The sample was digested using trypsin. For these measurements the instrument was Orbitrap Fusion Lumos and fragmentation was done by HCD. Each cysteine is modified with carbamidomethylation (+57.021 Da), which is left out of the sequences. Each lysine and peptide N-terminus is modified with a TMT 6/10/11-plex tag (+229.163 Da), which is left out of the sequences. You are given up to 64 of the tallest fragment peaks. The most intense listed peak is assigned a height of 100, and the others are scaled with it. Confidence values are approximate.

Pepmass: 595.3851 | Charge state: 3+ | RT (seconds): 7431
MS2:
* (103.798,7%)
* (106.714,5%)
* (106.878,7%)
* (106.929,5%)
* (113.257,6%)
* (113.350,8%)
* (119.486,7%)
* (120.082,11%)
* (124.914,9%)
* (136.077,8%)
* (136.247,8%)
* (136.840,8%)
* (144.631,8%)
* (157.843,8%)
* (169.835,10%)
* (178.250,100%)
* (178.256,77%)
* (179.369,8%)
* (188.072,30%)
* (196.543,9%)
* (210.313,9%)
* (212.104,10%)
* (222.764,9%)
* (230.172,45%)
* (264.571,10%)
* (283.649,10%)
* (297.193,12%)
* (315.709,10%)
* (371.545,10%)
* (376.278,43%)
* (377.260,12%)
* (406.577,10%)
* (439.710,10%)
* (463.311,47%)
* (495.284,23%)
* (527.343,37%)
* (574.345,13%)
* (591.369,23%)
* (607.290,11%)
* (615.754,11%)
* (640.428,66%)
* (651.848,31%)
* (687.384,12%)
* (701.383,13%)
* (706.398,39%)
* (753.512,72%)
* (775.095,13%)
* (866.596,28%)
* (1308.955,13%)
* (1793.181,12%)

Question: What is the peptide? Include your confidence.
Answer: SPLILLVLDQSK (confidence 99%)

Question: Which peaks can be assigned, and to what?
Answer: 230.172: whole tag | 376.278: y1 | 463.311: y2 | 527.343: b3 | 574.345: y3-NH3 | 591.369: y3 | 640.428: b4 | 706.398: y4 | 753.512: b5 | 866.596: b6

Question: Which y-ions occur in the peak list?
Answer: y1, y2, y3 and y4.

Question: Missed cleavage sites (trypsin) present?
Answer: Zero.